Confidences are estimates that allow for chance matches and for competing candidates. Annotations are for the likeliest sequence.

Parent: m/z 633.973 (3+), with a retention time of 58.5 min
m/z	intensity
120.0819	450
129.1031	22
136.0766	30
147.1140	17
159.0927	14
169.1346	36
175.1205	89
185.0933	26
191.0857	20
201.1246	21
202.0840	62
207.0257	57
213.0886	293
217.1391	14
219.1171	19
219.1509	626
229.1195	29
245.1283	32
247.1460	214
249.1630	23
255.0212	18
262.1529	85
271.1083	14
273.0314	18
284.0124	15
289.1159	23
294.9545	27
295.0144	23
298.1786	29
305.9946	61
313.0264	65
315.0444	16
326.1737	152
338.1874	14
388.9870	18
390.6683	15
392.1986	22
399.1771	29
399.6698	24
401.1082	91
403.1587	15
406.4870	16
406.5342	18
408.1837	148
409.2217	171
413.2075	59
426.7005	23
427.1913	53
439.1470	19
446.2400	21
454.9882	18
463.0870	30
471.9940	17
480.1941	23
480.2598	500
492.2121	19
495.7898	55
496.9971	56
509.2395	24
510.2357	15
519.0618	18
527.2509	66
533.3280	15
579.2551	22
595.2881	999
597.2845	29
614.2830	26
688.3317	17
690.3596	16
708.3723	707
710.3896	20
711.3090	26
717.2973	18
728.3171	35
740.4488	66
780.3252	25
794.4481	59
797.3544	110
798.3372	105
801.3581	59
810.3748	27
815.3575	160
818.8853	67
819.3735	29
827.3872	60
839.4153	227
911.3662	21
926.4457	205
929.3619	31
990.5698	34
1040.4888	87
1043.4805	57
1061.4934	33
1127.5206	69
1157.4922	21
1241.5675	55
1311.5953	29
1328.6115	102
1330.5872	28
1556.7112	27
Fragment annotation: 175.1205 (y1); 262.1529 (y2); 409.2217 (y3); 480.2598 (y4); 595.2881 (y5); 708.3723 (y6); 839.4153 (y7); 926.4457 (y8); 1040.4888 (y9); 1127.5206 (y10); 1241.5675 (y11); 1556.7112 (y14); 827.3872 (y15^2); 247.1460 (b2); 1061.4934 (b10); 245.1283 (y2-NH3); 392.1986 (y3-NH3); 690.3596 (y6-H2O); 1043.4805 (b10-H2O); 219.1509 (a2); 185.0933 (internal PD-CO); 201.1246 (internal IS); 202.0840 (internal SN); 213.0886 (internal PD); 229.1195 (internal DI); 289.1159 (internal SNS); 326.1737 (internal PDI); 403.1587 (internal SNSN); 413.2075 (internal PDIS); 527.2509 (internal PDISN); 614.2830 (internal PDISNS); 120.0819 (imm(F))
Suggested sequence: FVPDISNSNSMIDAFSR
Reliability: secure
Close rivals: nothing close
Modified residues: none; Chemical formula: C82H126N22O28S; Monoisotopic mass: 1898.8833 Da; Protein match: Calcium-activated chloride channel regulator 2 (CLCA2, Q9UQC9); Residues: 466-482; Neutral mass: 1898.897 Da; Stretches of unproven order: F1-V2, D4-S6

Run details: The specimen is from Homo sapiens. Fragmentation by HCD.